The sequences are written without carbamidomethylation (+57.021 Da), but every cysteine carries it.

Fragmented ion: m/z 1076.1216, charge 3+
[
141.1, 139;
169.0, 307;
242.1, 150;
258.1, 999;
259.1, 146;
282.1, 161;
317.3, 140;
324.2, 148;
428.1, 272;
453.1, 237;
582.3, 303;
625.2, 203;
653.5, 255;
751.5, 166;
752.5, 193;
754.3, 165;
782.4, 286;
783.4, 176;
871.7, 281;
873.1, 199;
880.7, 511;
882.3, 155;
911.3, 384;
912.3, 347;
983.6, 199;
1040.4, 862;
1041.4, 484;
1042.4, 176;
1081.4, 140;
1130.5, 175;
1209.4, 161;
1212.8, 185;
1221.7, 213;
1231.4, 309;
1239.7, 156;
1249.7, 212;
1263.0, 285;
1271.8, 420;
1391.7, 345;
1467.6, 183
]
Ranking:
- EGLQPPEEEAEEEPSQSETM[Oxidation]TQEHETPAA 0.90
Modifications: oxidation on M20
Molecular formula: C131H200N34O59S
Calculated monoisotopic mass: 3225.3416 Da
Precursor error: +0.4 ppm
Intensity explained: 37%
Bonds covered: 11 of 28
Measured neutral mass: 3225.343 Da
Identified fragments:
[
141.1, 139 ?;
169.0, 307 b2-H2O;
242.1, 150 ?;
258.1, 999 y3;
259.1, 146 ?;
282.1, 161 b3-H2O;
317.3, 140 ?;
324.2, 148 ?;
428.1, 272 b4;
453.1, 237 ?;
582.3, 303 ?;
625.2, 203 y6;
653.5, 255 ?;
751.5, 166 b7;
752.5, 193 ?;
754.3, 165 y7;
782.4, 286 ?;
783.4, 176 ?;
871.7, 281 ?;
873.1, 199 ?;
880.7, 511 y16++;
882.3, 155 y8;
911.3, 384 ?;
912.3, 347 ?;
983.6, 199 y9;
1040.4, 862 ?;
1041.4, 484 ?;
1042.4, 176 ?;
1081.4, 140 ?;
1130.5, 175 y10;
1209.4, 161 b11;
1212.8, 185 ?;
1221.7, 213 ?;
1231.4, 309 y11;
1239.7, 156 ?;
1249.7, 212 ?;
1263.0, 285 ?;
1271.8, 420 ?;
1391.7, 345 ?;
1467.6, 183 b13
]

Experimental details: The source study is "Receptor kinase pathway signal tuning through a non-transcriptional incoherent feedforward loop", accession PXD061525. The sample comes from Arabidopsis thaliana. Sample conditions: treatment: CLE45 peptide; material: roots; dose: 20 nM; time: 3 h treatment; extract: anti-GFP immunoprecipitate, gel lane 15-250 kDa. The peptides come from proteins digested with trypsin. Instrument for these spectra: Orbitrap Fusion. MS2 resolution: low (0.5 m/z tolerance).